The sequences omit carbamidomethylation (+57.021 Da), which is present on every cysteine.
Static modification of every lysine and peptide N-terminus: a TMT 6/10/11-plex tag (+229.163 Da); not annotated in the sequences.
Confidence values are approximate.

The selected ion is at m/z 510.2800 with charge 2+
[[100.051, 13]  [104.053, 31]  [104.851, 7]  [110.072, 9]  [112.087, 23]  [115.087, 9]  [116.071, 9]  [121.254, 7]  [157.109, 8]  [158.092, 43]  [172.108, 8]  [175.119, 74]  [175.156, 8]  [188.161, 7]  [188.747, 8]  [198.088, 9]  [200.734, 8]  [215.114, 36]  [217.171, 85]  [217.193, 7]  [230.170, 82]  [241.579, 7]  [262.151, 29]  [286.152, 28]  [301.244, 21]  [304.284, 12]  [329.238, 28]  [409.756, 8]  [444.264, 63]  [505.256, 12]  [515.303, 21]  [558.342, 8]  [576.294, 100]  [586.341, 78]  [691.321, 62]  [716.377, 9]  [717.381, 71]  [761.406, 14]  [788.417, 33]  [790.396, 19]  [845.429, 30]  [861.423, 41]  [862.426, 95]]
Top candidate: VDAAMAGR
Posterior probability: 99%
Modifications: only the fixed ones; Elemental formula: C39[13C]4H75N12[15N]O13S; Calculated mass: 1018.5433 Da; Error: +2.1 ppm; Bond coverage: 7 of 7; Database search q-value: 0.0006; Source protein: Aa1018 (Vtn, Q7TQ11); Order taken from the database: none
Ion assignments:
[[100.051, 13] [n/a]  [104.053, 31] [Imm-M]  [104.851, 7] [n/a]  [110.072, 9] [n/a]  [112.087, 23] [Imm-R-NH3]  [115.087, 9] [n/a]  [116.071, 9] [n/a]  [121.254, 7] [n/a]  [157.109, 8] [y1-H2O+]  [158.092, 43] [y1-NH3+]  [172.108, 8] [n/a]  [175.119, 74] [y1+]  [175.156, 8] [n/a]  [188.161, 7] [n/a]  [188.747, 8] [n/a]  [198.088, 9] [n/a]  [200.734, 8] [n/a]  [215.114, 36] [y2-NH3+]  [217.171, 85] [n/a]  [217.193, 7] [n/a]  [230.170, 82] [whole tag]  [241.579, 7] [n/a]  [262.151, 29] [n/a]  [286.152, 28] [y3-NH3+]  [301.244, 21] [a1+]  [304.284, 12] [n/a]  [329.238, 28] [b1+]  [409.756, 8] [n/a]  [444.264, 63] [b2+]  [505.256, 12] [y5+]  [515.303, 21] [b3+]  [558.342, 8] [a4+]  [576.294, 100] [y6+]  [586.341, 78] [b4+]  [691.321, 62] [y7+]  [716.377, 9] [n/a]  [717.381, 71] [b5+]  [761.406, 14] [n/a]  [788.417, 33] [b6+]  [790.396, 19] [n/a]  [845.429, 30] [b7+]  [861.423, 41] [n/a]  [862.426, 95] [n/a]]

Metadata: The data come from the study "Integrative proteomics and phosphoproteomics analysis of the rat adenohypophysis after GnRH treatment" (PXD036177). Organism of origin: Rattus norvegicus. The digesting enzyme was trypsin. The measurements used Q Exactive HF as the mass spectrometer and HCD for fragmentation.